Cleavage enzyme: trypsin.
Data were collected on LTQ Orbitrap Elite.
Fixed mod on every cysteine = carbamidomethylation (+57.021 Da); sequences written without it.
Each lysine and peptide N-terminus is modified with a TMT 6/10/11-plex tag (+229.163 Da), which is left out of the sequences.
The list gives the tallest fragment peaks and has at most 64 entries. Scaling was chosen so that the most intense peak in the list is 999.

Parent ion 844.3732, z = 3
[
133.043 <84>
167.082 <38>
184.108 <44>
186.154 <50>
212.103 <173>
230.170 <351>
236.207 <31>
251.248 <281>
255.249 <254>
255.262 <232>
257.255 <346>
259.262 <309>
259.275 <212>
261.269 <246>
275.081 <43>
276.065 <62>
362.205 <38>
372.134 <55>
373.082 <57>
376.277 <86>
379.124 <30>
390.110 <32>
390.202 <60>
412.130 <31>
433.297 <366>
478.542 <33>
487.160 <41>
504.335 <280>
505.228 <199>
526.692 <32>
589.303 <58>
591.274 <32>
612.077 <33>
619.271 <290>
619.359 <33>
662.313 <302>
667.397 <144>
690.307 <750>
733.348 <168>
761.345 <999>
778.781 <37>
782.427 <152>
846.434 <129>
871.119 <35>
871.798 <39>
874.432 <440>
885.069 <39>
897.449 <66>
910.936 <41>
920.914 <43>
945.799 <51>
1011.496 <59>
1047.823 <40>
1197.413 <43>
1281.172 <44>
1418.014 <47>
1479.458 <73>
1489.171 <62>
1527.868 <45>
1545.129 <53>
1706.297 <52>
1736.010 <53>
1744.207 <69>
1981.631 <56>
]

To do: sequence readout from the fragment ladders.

The 3+ precursor ion, m/z 844.3732, has neutral mass 2530.098 Da.

y ladder as read from the C-terminus, with water plus a proton (19.018) as the base:
y1 376.277: +357.259 = K(+229.16)
y2 433.297: +57.020 = G
y3 504.335: +71.038 = A
y4 667.397: +163.062 = Y
y5 782.427: +115.030 = D
y6 897.449: +115.022 = D
y7 1011.496: +114.047 = N
Gap between the last y ion and the whole peptide (MH+): 1519.61 = a stretch of undetermined residues

With a proton (1.007) as the starting point, the b ladder from the N-terminus reads:
b1 390.202: +389.195 = C(+57.02) with the terminal +229.16
b2 505.228: +115.026 = D
b3 619.271: +114.043 = N
b4 690.307: +71.036 = A
b5 761.345: +71.038 = A
b6 874.432: +113.087 = L/I

Across the two ladders, b 874.432 to the complement of y 1011.496: 646.18 = a stretch of undetermined residues

These steps get as far as CDNAAL<646.18>NDDYAGK, leaving the gaps open. I and L are not distinguished.

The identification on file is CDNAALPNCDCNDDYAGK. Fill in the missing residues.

Gap 646.18 -> PNC[+57.0215]DC[+57.0215] (646.184)
Calculated mass 2530.093 Da; observed 2530.098 Da.

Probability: 99%
Fragment annotation:
immonium C(cam) 133.043
internal PN-CO 184.108
internal PN 212.103
intact tag 230.170
internal NC 275.081
internal CD 276.065
a1 362.205
internal PNC 372.134
y1 376.277
internal NCD 390.110
b1 390.202
y2 433.297
internal PNCD 487.160
y3 504.335
b2 505.228
a3 591.274
b3 619.271
a4 662.313
y4 667.397
b4 690.307
a5 733.348
b5 761.345
y5 782.427
a6 846.434
b6 874.432
y6 897.449
y7 1011.496